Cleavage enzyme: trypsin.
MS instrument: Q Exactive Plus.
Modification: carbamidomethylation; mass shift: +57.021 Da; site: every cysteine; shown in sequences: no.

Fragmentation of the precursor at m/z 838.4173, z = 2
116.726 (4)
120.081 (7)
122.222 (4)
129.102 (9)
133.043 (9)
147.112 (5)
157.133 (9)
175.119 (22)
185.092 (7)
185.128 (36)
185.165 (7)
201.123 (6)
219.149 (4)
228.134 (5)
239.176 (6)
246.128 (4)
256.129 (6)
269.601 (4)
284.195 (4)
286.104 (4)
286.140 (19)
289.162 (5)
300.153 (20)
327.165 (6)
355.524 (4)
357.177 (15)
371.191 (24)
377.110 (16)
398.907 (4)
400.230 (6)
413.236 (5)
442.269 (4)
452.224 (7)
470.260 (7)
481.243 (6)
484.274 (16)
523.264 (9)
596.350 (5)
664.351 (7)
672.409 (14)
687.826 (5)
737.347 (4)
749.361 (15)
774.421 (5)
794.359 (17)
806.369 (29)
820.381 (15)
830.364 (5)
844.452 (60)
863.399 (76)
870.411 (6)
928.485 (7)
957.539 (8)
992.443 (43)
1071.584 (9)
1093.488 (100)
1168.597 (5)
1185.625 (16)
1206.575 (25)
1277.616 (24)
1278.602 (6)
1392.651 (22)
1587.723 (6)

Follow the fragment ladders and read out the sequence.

The 2+ precursor at m/z 838.4173 corresponds to a neutral mass of 1674.820 Da.

y ladder, read from the C-terminal end, beginning with water plus a proton (19.018):
y1 175.119: +156.101 = R
y2 289.162: +114.043 = N
y3 452.224: +163.062 = Y
y4 523.264: +71.040 = A
y6 749.361: +226.097 = maybe E + P; order not shown
y7 806.369: +57.008 = G
y8 863.399: +57.030 = G
y9 992.443: +129.044 = E
y10 1093.488: +101.045 = T
y11 1206.575: +113.087 = L/I
y12 1277.616: +71.041 = A
y13 1392.651: +115.035 = D
The whole peptide (MH+) lies 283.18 above the last y ion, matching residues left unassigned

b ladder, starting at 1.007 for a proton, read from the N-terminus:
b2 185.128: +184.121 = maybe A + L/I; order not shown
b3 284.195: +99.067 = V
b(n) 470.260: +186.065 = maybe W, or A + D, or E + G; order not shown

So far the sequence reads <184.121>VDALTEGG<226.097>AYNR, with masses in place of the unread parts. I and L are not distinguished.

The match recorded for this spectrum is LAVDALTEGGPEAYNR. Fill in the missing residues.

The gap of 184.121 is LA, calculated 184.121.
The gap of 226.097 is PE, calculated 226.095.
Total: 1674.821 Da calculated, 1674.820 Da from the precursor.

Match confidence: confident
Fragment matches: 157.133 a2, 175.119 y1, 185.128 b2, 284.195 b3, 286.140 internal AVD, 289.162 y2, 300.153 internal DAL, 357.177 internal AVDA, 442.269 a5, 452.224 y3, 470.260 b5, 523.264 y4, 687.826 y13-H2O 2+, 737.347 y14-H2O 2+, 749.361 y6, 806.369 y7, 863.399 y8, 992.443 y9, 1093.488 y10, 1206.575 y11, 1277.616 y12, 1392.651 y13